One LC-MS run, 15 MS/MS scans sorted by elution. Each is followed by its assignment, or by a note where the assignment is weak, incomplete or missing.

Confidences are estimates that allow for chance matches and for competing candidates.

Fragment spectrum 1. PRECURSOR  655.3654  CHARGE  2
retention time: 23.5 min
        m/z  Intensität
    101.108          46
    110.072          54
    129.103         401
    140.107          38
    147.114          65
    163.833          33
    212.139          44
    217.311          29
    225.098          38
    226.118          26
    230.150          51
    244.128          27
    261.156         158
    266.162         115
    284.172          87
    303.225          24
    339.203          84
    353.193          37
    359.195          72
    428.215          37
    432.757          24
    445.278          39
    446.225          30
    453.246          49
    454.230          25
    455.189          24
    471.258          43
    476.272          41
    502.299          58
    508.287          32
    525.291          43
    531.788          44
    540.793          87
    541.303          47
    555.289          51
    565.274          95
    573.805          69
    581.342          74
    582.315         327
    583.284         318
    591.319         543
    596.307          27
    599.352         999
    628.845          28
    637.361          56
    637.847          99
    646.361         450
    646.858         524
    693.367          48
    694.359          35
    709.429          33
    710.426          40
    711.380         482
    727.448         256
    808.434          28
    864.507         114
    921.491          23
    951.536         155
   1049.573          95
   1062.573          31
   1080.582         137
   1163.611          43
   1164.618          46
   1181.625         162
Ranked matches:
#1 KTESHKPGK[Propionyl]NK 0.90
Chemical formula: C56H96N18O18
Intensity explained: 90%
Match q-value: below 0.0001
Taxon: Homo sapiens
Neutral mass: 1308.716 Da
Ions assigned: y1 (147.114), y2 (261.156), y3 (445.278), y4 (502.299), y5 (599.352), y6 (727.448), y7 (864.507), y7 2+ (432.757), y8 (951.536), y8 2+ (476.272), y9 (1080.582), y9 2+ (540.793), y10 (1181.625), y10 2+ (591.319), b2 (230.150), b3 (359.195), b4 (446.225), b5 (583.284), b6 (711.380), b7 (808.434), b9 (1049.573), b9 2+ (525.291), b10 (1163.611), b10 2+ (582.315), y1-H2O (129.103), y2-NH3 (244.128), y6-NH3 (710.426), y9-H2O (1062.573), y9-H2O 2+ (531.788), b2-H2O (212.139), b4-H2O (428.215), b5-H2O (565.274), b6-H2O (693.367), b6-NH3 (694.359), b10-NH3 2+ (573.805), a1 (101.108), a5 (555.289), precursor-H2O 2+ (646.361), precursor-NH3 2+ (646.858), internal-SH (225.098), internal-HK (266.162), internal-PGK[Propionyl] (339.203), internal-SHK (353.193), internal-PGK[Propionyl]N (453.246), internal-TESH (455.189), Imm-H (110.072), b10 isotope (1164.618)

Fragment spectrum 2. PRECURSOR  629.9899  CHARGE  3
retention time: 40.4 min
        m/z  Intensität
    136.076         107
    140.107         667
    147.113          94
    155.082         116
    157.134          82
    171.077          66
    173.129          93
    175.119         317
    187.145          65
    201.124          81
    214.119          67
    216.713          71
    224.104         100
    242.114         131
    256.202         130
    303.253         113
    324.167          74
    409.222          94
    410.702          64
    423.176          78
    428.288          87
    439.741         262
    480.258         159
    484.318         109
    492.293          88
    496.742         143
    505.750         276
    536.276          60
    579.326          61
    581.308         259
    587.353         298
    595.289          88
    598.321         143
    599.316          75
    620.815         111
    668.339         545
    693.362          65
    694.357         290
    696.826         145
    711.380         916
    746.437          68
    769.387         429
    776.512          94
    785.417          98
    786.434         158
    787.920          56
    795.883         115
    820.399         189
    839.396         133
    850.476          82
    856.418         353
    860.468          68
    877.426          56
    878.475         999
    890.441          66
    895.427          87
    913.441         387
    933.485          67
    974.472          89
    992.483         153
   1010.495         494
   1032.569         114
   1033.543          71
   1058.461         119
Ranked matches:
#1 K[Propionyl]VAHSDK[Propionyl]PGSTSTASFR 0.80
#2 [Propionyl]-KVAHSDK[Propionyl]PGSTSTASFR 0.10
The fragments leave the site open.
Taxon: Homo sapiens
Neutral mass: 1886.948 Da
Ions assigned (best match): y1 (175.119), y3 (409.222), y4 (480.258), y5 (581.308), y6 (668.339), y7 (769.387), y8 (856.418), y9 (913.441), y10 (1010.495), y10 2+ (505.750), b4 (492.293), b5 (579.326), b6 (694.357), b7 (878.475), b7 2+ (439.741), y8-NH3 (839.396), y9-H2O (895.427), y10-H2O (992.483), y10-H2O 2+ (496.742), b7-H2O (860.468), a1 (157.134), a2 (256.202), a7 (850.476), internal-PG (155.082), internal-PGS-H2O (224.104), internal-PGS (242.114)

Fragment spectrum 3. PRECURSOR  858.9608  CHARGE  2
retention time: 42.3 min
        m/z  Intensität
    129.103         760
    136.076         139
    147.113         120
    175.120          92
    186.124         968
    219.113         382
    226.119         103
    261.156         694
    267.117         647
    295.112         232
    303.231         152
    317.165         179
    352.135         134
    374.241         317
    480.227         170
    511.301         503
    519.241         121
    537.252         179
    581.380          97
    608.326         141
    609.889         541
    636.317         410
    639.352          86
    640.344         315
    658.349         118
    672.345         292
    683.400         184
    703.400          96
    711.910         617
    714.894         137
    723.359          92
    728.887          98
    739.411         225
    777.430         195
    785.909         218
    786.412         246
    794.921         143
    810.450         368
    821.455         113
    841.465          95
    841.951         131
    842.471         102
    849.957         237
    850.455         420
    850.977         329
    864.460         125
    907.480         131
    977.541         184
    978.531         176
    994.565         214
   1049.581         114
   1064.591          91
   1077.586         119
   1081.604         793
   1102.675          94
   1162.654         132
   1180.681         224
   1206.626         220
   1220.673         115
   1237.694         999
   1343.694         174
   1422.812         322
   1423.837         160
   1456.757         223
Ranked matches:
#1 YMGKGVSK[Propionyl]AVEHINK 0.90
Chemical formula: C76H125N21O22S
Intensity explained: 80%
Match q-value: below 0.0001
Taxon: Homo sapiens
Neutral mass: 1715.907 Da
Ions assigned: y1 (147.113), y2 (261.156), y3 (374.241), y4 (511.301), y5 (640.344), y6 (739.411), y7 (810.450), y8 (994.565), y9 (1081.604), y10 (1180.681), y11 (1237.694), y12 2+ (683.400), y13 (1422.812), y13 2+ (711.910), y14 2+ (777.430), b2 (295.112), b3 (352.135), b4 (480.227), b5 (537.252), b6 (636.317), b7 (723.359), b8 (907.480), b10 (1077.586), b11 (1206.626), b12 (1343.694), b12 2+ (672.345), b13 (1456.757), b13 2+ (728.887), b14 2+ (785.909), y1-H2O (129.103), y8-NH3 (977.541), y10-H2O (1162.654), y11-NH3 (1220.673), y13-NH3 2+ (703.400), b5-H2O (519.241), a2 (267.117), a6 (608.326), a10 (1049.581), precursor-H2O 2+ (849.957), precursor-NH3 2+ (850.455), internal-GK (186.124), internal-MGK (317.165), Imm-Y (136.076), b14 2+ isotope (786.412)

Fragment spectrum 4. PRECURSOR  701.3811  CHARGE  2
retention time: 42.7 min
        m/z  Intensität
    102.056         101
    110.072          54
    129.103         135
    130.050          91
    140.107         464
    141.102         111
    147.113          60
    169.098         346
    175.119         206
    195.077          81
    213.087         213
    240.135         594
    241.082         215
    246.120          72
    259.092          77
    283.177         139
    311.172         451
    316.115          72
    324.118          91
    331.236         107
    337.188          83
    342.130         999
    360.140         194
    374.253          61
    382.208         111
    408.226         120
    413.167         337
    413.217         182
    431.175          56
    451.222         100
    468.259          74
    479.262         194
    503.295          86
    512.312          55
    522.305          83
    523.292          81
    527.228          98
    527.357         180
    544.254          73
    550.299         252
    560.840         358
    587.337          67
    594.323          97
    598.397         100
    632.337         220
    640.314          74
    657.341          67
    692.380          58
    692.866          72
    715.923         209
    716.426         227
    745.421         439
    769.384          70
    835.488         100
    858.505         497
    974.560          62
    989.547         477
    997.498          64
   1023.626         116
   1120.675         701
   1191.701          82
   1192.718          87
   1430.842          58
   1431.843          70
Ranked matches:
#1 GGNK[Propionyl]MIIEEAKR 0.90
Chemical formula: C59H104N18O19S
Intensity explained: 24%
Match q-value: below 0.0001
Taxon: Homo sapiens
Neutral mass: 1400.748 Da
Ions assigned: y1 (175.119), y3 (374.253), y4 (503.295), y5 (632.337), y6 (745.421), y7 (858.505), y8 (989.547), y9 2+ (587.337), b4 (413.217), b5 (544.254), b6 (657.341), b5-NH3 (527.228), b6-NH3 (640.314), precursor-H2O 2+ (692.380), precursor-NH3 2+ (692.866), Imm-E (102.056)

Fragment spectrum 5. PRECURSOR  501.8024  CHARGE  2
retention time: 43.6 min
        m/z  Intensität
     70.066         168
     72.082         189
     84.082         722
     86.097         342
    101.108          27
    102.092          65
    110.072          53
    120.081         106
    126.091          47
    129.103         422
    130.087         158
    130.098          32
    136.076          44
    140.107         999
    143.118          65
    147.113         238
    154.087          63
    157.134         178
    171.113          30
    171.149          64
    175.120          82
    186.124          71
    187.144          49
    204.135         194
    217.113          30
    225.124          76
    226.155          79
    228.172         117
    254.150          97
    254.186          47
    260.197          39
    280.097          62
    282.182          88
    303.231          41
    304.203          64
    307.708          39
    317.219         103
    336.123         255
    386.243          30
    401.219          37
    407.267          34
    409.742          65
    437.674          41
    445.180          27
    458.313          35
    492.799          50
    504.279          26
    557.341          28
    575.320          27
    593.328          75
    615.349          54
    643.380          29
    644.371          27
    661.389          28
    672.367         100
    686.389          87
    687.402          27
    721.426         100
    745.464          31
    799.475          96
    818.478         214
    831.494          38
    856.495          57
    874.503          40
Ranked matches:
#1 K[Propionyl]PKFELGK 0.90
Chemical formula: C48H79N11O12
Intensity explained: 53%
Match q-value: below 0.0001
Taxon: Homo sapiens
Neutral mass: 1001.590 Da
Ions assigned: y1 (147.113), y2 (204.135), y3 (317.219), y5 (593.328), y6 (721.426), y7 (818.478), y7 2+ (409.742), b2 (282.182), b4 (557.341), b5 (686.389), b6 (799.475), b7 (856.495), y1-H2O (129.103), y1-NH3 (130.087), y2-H2O (186.124), y5-H2O (575.320), a1 (157.134), a2 (254.186), precursor-H2O 2+ (492.799), internal-PKFEL (615.349), Imm-P (70.066), Imm-K-NH3 (84.082), Imm-L/I (86.097), Imm-K (101.108), Imm-F (120.081)

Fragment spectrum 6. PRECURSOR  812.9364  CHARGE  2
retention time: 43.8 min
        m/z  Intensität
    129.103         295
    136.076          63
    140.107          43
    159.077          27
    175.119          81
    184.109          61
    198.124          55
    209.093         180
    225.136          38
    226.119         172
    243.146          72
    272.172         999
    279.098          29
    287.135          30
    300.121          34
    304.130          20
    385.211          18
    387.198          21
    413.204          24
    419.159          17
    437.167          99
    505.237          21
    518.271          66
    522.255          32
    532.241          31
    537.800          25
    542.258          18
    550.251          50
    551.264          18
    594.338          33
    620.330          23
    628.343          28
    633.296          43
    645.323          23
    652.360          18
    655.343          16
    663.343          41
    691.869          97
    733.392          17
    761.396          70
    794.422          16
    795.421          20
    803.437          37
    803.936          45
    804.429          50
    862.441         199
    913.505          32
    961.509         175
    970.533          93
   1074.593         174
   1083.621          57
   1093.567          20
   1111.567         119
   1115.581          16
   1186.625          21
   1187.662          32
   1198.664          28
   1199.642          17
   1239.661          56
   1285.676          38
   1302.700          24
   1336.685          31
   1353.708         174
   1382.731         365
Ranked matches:
#1 NKPSDLGTK[Propionyl]LQDPR 0.85
Chemical formula: C69H117N21O24
Intensity explained: 51%
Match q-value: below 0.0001
Taxon: Homo sapiens
Neutral mass: 1623.858 Da
Ions assigned: y1 (175.119), y2 (272.172), y3 (387.198), y5 (628.343), y7 (913.505), y8 (970.533), y9 (1083.621), y11 (1285.676), y12 (1382.731), y12 2+ (691.869), b2 (243.146), b5 (542.258), b6 (655.343), b12 (1353.708), b2-H2O (225.136), b2-NH3 (226.119), b12-NH3 (1336.685), precursor-H2O 2+ (803.936), precursor-NH3 2+ (804.429), internal-GT (159.077), internal-PSD (300.121), internal-PSDL (413.204)

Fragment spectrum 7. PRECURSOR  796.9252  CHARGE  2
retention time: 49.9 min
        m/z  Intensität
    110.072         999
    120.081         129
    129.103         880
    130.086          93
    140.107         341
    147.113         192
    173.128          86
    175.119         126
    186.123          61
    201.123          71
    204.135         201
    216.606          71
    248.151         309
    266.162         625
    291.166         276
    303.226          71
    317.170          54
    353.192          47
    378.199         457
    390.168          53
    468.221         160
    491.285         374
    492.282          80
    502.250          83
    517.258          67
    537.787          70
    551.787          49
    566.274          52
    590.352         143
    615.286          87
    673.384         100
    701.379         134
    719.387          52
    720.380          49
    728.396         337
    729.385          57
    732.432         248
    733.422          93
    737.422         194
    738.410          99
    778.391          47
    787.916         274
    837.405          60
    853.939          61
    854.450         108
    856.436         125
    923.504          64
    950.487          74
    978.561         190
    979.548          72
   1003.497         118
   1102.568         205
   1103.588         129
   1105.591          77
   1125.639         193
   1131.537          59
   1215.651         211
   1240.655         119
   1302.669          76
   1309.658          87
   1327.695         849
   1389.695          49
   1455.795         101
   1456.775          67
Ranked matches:
#1 HKSDFGK[Propionyl]FVLSSGK 0.90
Chemical formula: C73H113N19O21
Intensity explained: 75%
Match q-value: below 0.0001
Taxon: Homo sapiens
Neutral mass: 1591.836 Da
Ions assigned: y1 (147.113), y2 (204.135), y3 (291.166), y4 (378.199), y5 (491.285), y6 (590.352), y7 (737.422), y9 (978.561), y10 (1125.639), y11 (1240.655), y12 (1327.695), y13 (1455.795), y13 2+ (728.396), b2 (266.162), b3 (353.192), b4 (468.221), b5 (615.286), b7 (856.436), b8 (1003.497), b8 2+ (502.250), b9 (1102.568), b9 2+ (551.787), b10 (1215.651), b11 (1302.669), y1-H2O (129.103), y1-NH3 (130.086), y2-H2O (186.123), y13-H2O 2+ (719.387), b2-H2O (248.151), precursor-H2O 2+ (787.916), internal-LS-CO (173.128), internal-LS (201.123), Imm-H (110.072), Imm-F (120.081)

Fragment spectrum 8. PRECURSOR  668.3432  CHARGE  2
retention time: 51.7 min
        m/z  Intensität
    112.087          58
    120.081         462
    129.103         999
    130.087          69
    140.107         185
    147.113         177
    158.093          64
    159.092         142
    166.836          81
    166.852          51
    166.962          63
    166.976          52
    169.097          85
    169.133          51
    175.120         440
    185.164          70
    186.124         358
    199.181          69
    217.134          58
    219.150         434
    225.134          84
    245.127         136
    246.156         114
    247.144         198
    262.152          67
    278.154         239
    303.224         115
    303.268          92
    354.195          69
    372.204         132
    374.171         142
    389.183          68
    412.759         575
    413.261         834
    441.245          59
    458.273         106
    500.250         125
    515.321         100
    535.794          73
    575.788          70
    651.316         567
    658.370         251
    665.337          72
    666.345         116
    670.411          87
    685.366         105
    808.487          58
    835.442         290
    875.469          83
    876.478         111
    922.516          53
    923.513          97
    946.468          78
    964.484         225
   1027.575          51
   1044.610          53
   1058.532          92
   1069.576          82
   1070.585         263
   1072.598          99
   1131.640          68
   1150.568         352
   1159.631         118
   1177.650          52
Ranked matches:
#1 GKWEK[Propionyl]PFEMK 0.90
Chemical formula: C63H94N14O16S
Intensity explained: 45%
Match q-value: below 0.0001
Taxon: Bos taurus
Neutral mass: 1334.672 Da
Ions assigned: y1 (147.113), y2 (278.154), y5 (651.316), y6 (835.442), y7 (964.484), y8 (1150.568), y8 2+ (575.788), b2 (186.124), b3 (372.204), b5 (685.366), b8 (1058.532), y1-H2O (129.103), y1-NH3 (130.087), y3-H2O (389.183), y7-H2O (946.468), b2-NH3 (169.097), b3-H2O (354.195), internal-PFE (374.171), internal-WEK[Propionyl] (500.250), Imm-F (120.081), Imm-W (159.092)

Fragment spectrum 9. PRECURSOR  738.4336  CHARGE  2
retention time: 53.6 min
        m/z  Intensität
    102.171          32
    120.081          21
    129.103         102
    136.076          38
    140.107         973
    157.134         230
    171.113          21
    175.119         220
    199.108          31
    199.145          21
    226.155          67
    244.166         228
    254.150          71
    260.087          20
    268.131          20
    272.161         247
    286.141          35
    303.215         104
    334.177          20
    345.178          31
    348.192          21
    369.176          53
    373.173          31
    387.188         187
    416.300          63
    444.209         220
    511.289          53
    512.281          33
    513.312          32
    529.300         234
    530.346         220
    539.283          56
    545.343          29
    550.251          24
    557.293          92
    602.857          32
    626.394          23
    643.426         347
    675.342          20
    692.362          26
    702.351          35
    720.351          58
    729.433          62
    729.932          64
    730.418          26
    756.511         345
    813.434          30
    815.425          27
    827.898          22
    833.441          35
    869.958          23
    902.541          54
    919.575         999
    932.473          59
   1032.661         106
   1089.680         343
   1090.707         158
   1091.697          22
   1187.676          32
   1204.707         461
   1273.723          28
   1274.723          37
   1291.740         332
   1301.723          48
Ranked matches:
#1 K[Propionyl]SDGIYIINLKR 0.75
#2 [Propionyl]-KSDGIYIINLKR 0.15
The fragments leave the site open.
Neutral mass: 1474.853 Da
Ions assigned (best match): y1 (175.119), y2 (303.215), y3 (416.300), y4 (530.346), y5 (643.426), y6 (756.511), y7 (919.575), y8 (1032.661), y9 (1089.680), y9 2+ (545.343), y10 (1204.707), y10 2+ (602.857), y11 (1291.740), b2 (272.161), b3 (387.188), b4 (444.209), b5 (557.293), b6 (720.351), b7 (833.441), y4-NH3 (513.312), y5-NH3 (626.394), y7-NH3 (902.541), y10-NH3 (1187.676), y11-H2O (1273.723), y11-NH3 (1274.723), b2-H2O (254.150), b3-H2O (369.176), b5-H2O (539.283), b6-H2O (702.351), b7-H2O (815.425), a1 (157.134), a2 (244.166), a5 (529.300), a6 (692.362), precursor-H2O 2+ (729.433), internal-GI (171.113), internal-SDG (260.087), internal-DGI (286.141), internal-GIY (334.177), internal-SDGI (373.173), Imm-Y (136.076), precursor-H2O 2+ isotope (729.932)

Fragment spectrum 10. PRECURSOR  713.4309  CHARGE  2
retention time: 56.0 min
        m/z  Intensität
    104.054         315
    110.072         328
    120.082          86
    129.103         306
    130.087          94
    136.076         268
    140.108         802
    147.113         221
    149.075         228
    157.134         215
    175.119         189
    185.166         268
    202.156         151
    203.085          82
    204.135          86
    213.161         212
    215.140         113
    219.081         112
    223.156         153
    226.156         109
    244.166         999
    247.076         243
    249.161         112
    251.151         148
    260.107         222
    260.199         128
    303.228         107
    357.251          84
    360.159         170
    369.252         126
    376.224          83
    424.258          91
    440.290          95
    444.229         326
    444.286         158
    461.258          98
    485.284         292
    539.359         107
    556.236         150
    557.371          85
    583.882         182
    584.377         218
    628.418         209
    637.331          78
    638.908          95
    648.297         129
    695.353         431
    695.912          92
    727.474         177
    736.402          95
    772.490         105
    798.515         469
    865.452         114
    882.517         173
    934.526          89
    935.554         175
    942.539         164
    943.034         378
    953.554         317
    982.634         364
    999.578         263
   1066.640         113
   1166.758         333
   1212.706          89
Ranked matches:
#1 MQK[Propionyl]K[Propionyl]AVAISLPK 0.90
Chemical formula: C65H116N16O17S
Intensity explained: 36%
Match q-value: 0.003
Taxon: Homo sapiens
Neutral mass: 1424.847 Da
Ions assigned: y1 (147.113), y2 (244.166), y3 (357.251), y4 (444.286), y5 (557.371), y7 (727.474), y8 (798.515), y9 (982.634), y10 (1166.758), y10 2+ (583.882), b2 (260.107), b3 (444.229), y1-H2O (129.103), y1-NH3 (130.087), y2-H2O (226.156), y5-H2O (539.359), y11-H2O 2+ (638.908), internal-K[Propionyl]K[Propionyl]A (440.290), Imm-M (104.054)

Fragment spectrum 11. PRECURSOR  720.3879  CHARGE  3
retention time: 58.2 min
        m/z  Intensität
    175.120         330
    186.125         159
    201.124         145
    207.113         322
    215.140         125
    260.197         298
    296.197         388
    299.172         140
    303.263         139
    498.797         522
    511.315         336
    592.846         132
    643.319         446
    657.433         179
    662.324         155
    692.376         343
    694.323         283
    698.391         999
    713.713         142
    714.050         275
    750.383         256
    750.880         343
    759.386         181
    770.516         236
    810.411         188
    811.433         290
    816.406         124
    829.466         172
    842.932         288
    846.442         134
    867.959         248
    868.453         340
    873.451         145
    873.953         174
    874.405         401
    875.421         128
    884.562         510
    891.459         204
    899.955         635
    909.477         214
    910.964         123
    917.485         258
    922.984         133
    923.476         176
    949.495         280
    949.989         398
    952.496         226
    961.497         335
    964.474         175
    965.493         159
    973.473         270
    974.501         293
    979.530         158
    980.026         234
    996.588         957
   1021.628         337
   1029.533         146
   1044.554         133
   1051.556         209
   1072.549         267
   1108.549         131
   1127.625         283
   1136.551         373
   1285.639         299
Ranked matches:
#1 EAM[Oxidation]RIGAEVYHNLK[Propionyl]NVIK with an M+2 precursor 0.90
Chemical formula: C95H157N27O28S
Intensity explained: 42%
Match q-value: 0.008
Taxon: Homo sapiens
Neutral mass: 2158.142 Da (M+2 peak)
Ions assigned: y2 (260.197), y5 (657.433), y6 (770.516), y7 (884.562), y8 (1021.628), y8 2+ (511.315), y9 2+ (592.846), b8 (874.405), b9 (973.473), b10 (1136.551), b12 2+ (694.323), b13 2+ (750.880), b14 2+ (842.932), b15 2+ (899.955), b16 2+ (949.495), y11-NH3 2+ (698.391), b8-CH4SO (810.411), b10-CH4SO (1072.549), a10 (1108.549), precursor-H2O 3+ (713.713), precursor-NH3 3+ (714.050), b16 2+ isotope (949.989)

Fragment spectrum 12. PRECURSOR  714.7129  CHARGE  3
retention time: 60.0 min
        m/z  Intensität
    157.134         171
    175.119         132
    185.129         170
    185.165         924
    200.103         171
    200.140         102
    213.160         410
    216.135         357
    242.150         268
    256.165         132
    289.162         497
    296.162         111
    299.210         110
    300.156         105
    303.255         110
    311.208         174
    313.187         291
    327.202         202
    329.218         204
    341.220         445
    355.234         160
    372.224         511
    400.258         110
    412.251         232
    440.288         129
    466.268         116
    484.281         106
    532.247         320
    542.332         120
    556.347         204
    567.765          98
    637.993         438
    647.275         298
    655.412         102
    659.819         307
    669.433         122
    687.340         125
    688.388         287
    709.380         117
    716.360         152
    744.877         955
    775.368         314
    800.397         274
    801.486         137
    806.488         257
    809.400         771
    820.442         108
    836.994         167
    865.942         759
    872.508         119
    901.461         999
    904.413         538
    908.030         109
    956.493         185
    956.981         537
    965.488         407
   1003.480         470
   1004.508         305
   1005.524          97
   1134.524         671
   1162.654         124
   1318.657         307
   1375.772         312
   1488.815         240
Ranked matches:
#1 VLQALEGLK[Propionyl]MVEKDQDGGR 0.90
Chemical formula: C91H156N26O31S
Intensity explained: 66%
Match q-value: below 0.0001
Taxon: Homo sapiens
Neutral mass: 2141.117 Da
Ions assigned: y1 (175.119), y3 (289.162), y5 (532.247), y6 (647.275), y7 (775.368), y8 (904.413), y9 (1003.480), y10 (1134.524), y10 2+ (567.765), y11 2+ (659.819), y12 2+ (716.360), y13 2+ (744.877), y14 2+ (809.400), y15 2+ (865.942), y16 2+ (901.461), y17 2+ (965.488), b2 (213.160), b3 (341.220), b4 (412.251), y14-H2O 2+ (800.397), y17-H2O 2+ (956.493), y17-NH3 2+ (956.981), a2 (185.165), internal-AL-CO (157.134), internal-AL (185.129), internal-QA (200.103), internal-LQ (242.150), internal-LEG (300.156), internal-LQA (313.187), internal-GLK[Propionyl] (355.234)

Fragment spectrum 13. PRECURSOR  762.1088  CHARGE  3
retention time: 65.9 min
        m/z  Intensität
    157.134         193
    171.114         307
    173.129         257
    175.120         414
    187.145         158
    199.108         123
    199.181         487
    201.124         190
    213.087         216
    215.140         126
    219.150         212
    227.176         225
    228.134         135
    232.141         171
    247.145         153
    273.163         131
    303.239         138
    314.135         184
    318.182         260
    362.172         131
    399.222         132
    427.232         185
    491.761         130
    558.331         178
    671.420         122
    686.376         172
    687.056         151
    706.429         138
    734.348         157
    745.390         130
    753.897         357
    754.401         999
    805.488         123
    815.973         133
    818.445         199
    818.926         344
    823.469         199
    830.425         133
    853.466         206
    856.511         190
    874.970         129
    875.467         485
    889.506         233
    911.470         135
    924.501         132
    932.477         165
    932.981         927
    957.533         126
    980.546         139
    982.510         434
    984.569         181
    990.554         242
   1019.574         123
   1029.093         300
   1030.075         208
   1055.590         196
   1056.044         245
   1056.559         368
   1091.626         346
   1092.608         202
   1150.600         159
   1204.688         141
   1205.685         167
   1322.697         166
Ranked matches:
#1 LLPDTILEK[Propionyl]LTTASQTNIKK with an M+1 precursor 0.40
Neutral mass: 2283.305 Da (M+1 peak)
Ions assigned: y8 (889.506), y9 (990.554), y10 (1091.626), y11 (1204.688), y14 2+ (815.973), y17 2+ (980.546), y18 2+ (1029.093), b2 (227.176), a2 (199.181), y11 isotope (1205.685)

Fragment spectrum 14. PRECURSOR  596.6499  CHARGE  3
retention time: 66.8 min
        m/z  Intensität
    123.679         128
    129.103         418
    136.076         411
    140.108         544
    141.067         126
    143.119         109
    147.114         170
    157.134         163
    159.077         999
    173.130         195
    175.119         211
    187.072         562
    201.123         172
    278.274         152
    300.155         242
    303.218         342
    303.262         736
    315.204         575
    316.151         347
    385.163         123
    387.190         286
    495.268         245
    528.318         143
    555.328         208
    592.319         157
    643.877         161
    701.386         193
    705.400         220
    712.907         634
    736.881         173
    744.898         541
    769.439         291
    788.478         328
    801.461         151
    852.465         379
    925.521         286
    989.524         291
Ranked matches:
#1 DALSDLALHFLNK[Propionyl]M[Oxidation]K 0.85
Chemical formula: C80H130N20O24S
Intensity explained: 52%
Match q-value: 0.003
Taxon: Homo sapiens
Neutral mass: 1786.928 Da
Ions assigned: y1 (147.114), y4 (592.319), y5 (705.400), y6 (852.465), y7 (989.524), y7 2+ (495.268), y10 2+ (643.877), y11 2+ (701.386), y12 2+ (744.898), b2 (187.072), b3 (300.155), b4 (387.190), y1-H2O (129.103), y4-CH4SO (528.318), y12-CH4SO 2+ (712.907), a2 (159.077), internal-LSD (316.151)

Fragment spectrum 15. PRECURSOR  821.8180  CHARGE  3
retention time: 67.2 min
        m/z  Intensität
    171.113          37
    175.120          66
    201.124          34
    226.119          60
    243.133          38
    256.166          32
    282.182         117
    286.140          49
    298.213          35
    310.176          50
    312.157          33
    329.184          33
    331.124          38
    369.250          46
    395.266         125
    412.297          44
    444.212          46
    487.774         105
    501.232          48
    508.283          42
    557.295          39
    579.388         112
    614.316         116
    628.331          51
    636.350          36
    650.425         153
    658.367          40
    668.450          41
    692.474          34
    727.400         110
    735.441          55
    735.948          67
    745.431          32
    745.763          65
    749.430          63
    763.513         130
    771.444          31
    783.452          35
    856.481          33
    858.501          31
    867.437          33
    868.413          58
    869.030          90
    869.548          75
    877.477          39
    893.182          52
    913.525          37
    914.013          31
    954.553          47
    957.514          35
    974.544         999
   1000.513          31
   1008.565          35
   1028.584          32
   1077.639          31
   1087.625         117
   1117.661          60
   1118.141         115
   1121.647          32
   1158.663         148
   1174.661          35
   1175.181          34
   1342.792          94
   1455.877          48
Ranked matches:
#1 AVDSQILPK[Propionyl]IK[Propionyl]AIPQLQGYLR 0.90
Chemical formula: C114H191N29O31
Intensity explained: 69%
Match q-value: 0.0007
Taxon: Homo sapiens
Neutral mass: 2462.432 Da
Ions assigned: y1 (175.120), y4 (508.283), y5 (636.350), y6 (749.430), y7 (877.477), y8 (974.544), y8 2+ (487.774), y9 (1087.625), y10 (1158.663), y11 (1342.792), y12 (1455.877), y14 2+ (869.030), b2 (171.113), b3 (286.140), b5 (501.232), b6 (614.316), b7 (727.400), b9 (1008.565), b10 (1121.647), y8-NH3 (957.514), internal-PQ (226.119), internal-K[Propionyl]A (256.166), internal-PK[Propionyl] (282.182), internal-K[Propionyl]I (298.213), internal-SQI (329.184), internal-DSQ (331.124), internal-IK[Propionyl]A (369.250), internal-LPK[Propionyl] (395.266), internal-DSQI (444.212), internal-PK[Propionyl]IK[Propionyl] (579.388), internal-PK[Propionyl]IK[Propionyl]A (650.425), internal-PK[Propionyl]IK[Propionyl]AI (763.513)

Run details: The specimen is from Homo sapiens. Recorded for this sample: strain: U2OS; material: cells (histone gel bands from total extract). Proteins were cut into peptides with trypsin. Acquisition: HCD on Q Exactive HF.